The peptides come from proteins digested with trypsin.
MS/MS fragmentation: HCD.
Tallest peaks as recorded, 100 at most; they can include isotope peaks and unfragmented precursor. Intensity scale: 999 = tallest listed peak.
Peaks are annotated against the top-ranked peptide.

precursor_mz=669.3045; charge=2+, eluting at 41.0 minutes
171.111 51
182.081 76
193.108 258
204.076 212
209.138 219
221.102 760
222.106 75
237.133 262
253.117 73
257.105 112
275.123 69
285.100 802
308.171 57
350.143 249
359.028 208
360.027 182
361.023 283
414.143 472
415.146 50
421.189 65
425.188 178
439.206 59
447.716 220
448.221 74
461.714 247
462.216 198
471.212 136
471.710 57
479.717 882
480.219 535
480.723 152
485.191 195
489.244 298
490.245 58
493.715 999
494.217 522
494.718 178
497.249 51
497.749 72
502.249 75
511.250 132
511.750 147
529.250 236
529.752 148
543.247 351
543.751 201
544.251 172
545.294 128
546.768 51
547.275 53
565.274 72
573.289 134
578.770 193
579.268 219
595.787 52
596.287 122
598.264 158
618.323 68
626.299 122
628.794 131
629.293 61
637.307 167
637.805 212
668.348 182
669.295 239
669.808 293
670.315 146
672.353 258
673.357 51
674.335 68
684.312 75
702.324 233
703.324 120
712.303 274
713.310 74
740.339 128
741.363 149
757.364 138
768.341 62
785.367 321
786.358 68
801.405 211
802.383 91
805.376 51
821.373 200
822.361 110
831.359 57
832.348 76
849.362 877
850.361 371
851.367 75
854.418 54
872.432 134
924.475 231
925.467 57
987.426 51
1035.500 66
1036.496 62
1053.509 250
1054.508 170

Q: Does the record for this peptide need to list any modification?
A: Yes; oxidation on M1.

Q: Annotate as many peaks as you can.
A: 182.081 y1 | 221.102 b2-CH4SO | 222.106 b2-CH4SO 13C | 253.117 y2 | 257.105 a2 | 285.100 b2 | 308.171 internal HVA | 350.143 b3-CH4SO | 414.143 b3 | 415.146 b3 13C | 425.188 b7^2 | 489.244 y4 | 490.245 y4 13C | 493.715 b8^2 | 494.217 b8^2 13C | 494.718 b8^2 13C2 | 502.249 internal LNHH | 543.247 b9^2 | 543.751 b9^2 13C | 544.251 b9^2 13C2 | 578.770 b10^2 | 579.268 b10^2 13C | 595.787 y10^2 | 598.264 b5 | 626.299 y5 | 637.307 prec-CH4SO^2 | 637.805 prec-CH4SO^2 13C | 684.312 a6 | 712.303 b6 | 713.310 b6 13C | 740.339 y6 | 785.367 b7-CH4SO | 821.373 a7 | 831.359 b7-H2O | 832.348 b7-NH3 | 849.362 b7 | 850.361 b7 13C | 851.367 b7 13C2 | 924.475 y8 | 1035.500 y9-H2O | 1036.496 y9-H2O 13C | 1053.509 y9 | 1054.508 y9 13C

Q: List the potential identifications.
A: M[+15.9949]HEALNHHVAY (prob. 99%)

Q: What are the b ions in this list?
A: b2, b3, b5, b6, b7, b8, b9 and b10.

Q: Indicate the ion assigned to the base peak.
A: Ion b8^2 is the peak at m/z 493.715: the first 8 residues (MHEALNHH), charge 2+.

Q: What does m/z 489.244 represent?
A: The signal at m/z 489.244 is annotated y4: the last 4 residues (HVAY), charge 1+.